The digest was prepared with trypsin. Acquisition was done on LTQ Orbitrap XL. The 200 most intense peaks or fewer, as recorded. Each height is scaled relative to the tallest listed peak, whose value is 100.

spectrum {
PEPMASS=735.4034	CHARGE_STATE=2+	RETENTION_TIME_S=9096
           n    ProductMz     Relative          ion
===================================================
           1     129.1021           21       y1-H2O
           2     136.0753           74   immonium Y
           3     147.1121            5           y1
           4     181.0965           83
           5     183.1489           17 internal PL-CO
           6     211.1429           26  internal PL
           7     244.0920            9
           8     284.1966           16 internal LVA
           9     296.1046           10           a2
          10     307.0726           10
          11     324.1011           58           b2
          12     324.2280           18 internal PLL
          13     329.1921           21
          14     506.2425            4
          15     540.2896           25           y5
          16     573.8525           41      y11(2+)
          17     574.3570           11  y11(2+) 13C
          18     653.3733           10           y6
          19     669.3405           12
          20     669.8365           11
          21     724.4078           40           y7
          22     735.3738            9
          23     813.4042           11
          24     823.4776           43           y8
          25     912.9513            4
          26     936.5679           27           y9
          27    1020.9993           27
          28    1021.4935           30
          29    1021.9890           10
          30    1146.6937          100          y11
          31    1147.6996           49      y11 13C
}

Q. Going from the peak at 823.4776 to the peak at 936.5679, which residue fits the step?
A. Gap of 113.0903 observed, consistent with residue mass 113.0841 for leucine or isoleucine (L/I).

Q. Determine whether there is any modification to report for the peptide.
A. Yes. Modification(s): carbamidomethylation on C2.

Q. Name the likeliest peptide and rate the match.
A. YC[Carbamidomethyl]PLLVAIGAHQK
Match probability: 0.99
Other possibilities: n/a

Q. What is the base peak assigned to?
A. m/z 1146.6937 is labelled y11, which refers to the last 11 residues (PLLVAIGAHQK), charge 1+.